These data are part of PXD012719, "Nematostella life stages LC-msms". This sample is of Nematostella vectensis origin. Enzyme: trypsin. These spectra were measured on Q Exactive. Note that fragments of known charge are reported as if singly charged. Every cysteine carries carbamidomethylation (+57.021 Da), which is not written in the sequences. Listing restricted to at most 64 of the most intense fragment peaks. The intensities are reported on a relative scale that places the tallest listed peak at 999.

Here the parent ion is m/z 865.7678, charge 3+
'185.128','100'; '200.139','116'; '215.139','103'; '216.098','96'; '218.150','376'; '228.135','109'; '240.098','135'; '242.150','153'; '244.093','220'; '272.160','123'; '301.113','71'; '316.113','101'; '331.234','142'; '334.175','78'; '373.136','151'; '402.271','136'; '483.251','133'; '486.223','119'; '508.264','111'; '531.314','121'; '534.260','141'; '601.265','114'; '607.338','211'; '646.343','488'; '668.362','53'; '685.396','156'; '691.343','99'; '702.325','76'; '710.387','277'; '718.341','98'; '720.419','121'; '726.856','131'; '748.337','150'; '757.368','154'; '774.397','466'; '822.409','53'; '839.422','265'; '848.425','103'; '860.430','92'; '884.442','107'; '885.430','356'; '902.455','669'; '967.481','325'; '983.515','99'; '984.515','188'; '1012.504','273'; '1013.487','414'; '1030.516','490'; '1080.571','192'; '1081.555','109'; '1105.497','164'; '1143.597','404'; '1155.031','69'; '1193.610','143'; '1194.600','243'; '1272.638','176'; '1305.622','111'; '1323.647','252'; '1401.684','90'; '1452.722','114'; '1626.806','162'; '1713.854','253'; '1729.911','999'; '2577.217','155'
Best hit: (pyro)-QKDKNIEQLNEELQQQDEAIAK
Confidence: 0.99
Lower-ranked matches: n/a
Chemical formula: C109H179N31O42
Calculated mass: 2594.2824 Da
Precursor mass error: -0.3 ppm
Bond coverage: 16 of 21
Protein match: Myosin motor domain-containing protein (NEMVEDRAFT_v1g60683, A7RUF8)
Residues: 252-273
Marked peaks: [(218.150, "y2"), (331.234, "y3"), (402.271, "y4"), (531.314, "y5"), (646.343, "y6"), (774.397, "y7"), (902.455, "y8"), (1030.516, "y9"), (1143.597, "y10"), (1272.638, "y11"), (1401.684, "y12"), (483.251, "b4"), (710.387, "b6"), (839.422, "b7"), (967.481, "b8"), (1080.571, "b9"), (1194.600, "b10"), (1323.647, "b11"), (726.856, "b12 2+"), (200.139, "y2-H2O"), (757.368, "y7-NH3"), (884.442, "y8-H2O"), (885.430, "y8-NH3"), (1012.504, "y9-H2O"), (1013.487, "y9-NH3"), (822.409, "b7-NH3"), (1305.622, "b11-H2O"), (718.341, "b12-NH3 2+"), (185.128, "int. AI"), (216.098, "int. NE-CO"), (228.135, "int. NI"), (242.150, "int. QL"), (244.093, "int. NE"), (316.113, "int. DEA"), (373.136, "int. NEE")]